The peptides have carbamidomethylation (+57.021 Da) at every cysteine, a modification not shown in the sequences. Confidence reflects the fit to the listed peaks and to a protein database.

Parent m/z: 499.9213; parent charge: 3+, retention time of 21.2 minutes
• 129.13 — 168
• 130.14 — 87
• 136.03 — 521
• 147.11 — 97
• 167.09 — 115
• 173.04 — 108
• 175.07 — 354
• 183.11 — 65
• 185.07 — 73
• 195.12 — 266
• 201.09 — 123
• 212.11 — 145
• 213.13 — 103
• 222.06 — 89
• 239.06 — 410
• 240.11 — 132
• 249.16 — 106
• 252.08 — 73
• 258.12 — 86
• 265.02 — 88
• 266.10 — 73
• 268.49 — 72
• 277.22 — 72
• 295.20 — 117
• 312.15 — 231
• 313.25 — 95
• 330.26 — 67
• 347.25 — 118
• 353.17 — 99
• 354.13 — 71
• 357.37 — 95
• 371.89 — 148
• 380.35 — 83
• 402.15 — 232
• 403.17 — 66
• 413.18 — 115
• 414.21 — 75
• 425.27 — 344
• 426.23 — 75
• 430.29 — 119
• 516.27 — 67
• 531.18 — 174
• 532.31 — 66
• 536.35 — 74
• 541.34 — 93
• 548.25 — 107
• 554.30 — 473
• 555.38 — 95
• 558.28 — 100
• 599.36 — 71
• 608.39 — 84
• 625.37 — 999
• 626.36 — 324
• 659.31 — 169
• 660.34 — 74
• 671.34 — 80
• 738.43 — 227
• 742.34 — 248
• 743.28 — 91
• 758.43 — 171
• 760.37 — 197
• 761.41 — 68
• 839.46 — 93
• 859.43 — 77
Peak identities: Y immonium at 136.03; y1 at 175.07; b2 at 239.06; y2 at 312.15; b5 2+ at 330.26; b6-H2O 2+ at 371.89; b3 at 402.15; b3 13C at 403.17; y3 at 425.27; y3 13C at 426.23; b4 at 531.18; b4 13C at 532.31; y4-H2O at 536.35; y4 at 554.30; y4 13C at 555.38; y5 at 625.37; y5 13C at 626.36; b5 at 659.31; b5 13C at 660.34; y6 at 738.43; b6-H2O at 742.34; b6-H2O 13C at 743.28; b6 at 760.37; b6 13C at 761.41; y7 at 839.46
Proposed peptides: {"THYEQTLAELHR": "near certain"}
Mods: none
Mass error: +3.3 ppm
Explained intensity: 59%
Observed mass: 1496.742 Da
Residues whose order the peaks leave open: T1-H2

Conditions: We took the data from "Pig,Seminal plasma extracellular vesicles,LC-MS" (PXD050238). organism=Sus scrofa domesticus. The digesting enzyme was trypsin. The instrument was Orbitrap Fusion, and the fragmentation method was HCD. Low-resolution MS/MS; allow 0.5 m/z on fragment masses.